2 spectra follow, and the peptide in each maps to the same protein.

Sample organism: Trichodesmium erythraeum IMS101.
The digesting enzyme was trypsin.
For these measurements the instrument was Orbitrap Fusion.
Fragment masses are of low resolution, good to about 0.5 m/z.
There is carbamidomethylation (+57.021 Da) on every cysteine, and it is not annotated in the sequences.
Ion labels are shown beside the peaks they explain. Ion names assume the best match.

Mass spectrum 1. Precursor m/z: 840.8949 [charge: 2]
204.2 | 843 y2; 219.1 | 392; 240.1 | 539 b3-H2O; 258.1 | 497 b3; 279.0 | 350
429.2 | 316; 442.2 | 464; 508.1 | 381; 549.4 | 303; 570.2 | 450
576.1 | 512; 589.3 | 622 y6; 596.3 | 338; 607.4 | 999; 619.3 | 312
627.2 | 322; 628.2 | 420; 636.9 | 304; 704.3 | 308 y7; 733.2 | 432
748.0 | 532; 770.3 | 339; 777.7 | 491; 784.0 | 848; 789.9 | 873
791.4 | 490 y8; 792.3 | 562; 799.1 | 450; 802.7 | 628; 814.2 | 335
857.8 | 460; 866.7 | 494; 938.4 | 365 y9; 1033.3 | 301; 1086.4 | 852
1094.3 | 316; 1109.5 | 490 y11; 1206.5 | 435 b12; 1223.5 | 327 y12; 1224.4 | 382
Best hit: LSGAENGNFSDNTAVGK 0.99

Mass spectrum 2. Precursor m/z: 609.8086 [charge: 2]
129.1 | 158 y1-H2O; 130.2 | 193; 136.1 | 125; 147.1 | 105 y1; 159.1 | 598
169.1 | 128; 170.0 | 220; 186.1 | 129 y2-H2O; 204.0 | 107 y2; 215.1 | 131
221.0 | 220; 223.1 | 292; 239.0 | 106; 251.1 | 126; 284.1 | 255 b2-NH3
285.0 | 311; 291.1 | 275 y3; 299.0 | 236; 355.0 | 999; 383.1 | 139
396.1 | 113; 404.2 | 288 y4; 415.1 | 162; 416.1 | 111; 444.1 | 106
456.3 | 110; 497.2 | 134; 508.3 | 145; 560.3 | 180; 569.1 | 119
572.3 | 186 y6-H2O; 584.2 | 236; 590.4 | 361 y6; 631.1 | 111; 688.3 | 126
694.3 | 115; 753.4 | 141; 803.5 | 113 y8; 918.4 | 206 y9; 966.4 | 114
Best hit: WNDNVSVLSGK 0.99

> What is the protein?
Na-Ca exchanger/integrin-beta4 (Tery_1772, Q114P2).

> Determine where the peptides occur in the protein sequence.
WNDNVSVLSGK (431-441), LSGAENGNFSDNTAVGK (745-761).

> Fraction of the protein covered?
Covered residues: 28/1340 (2%).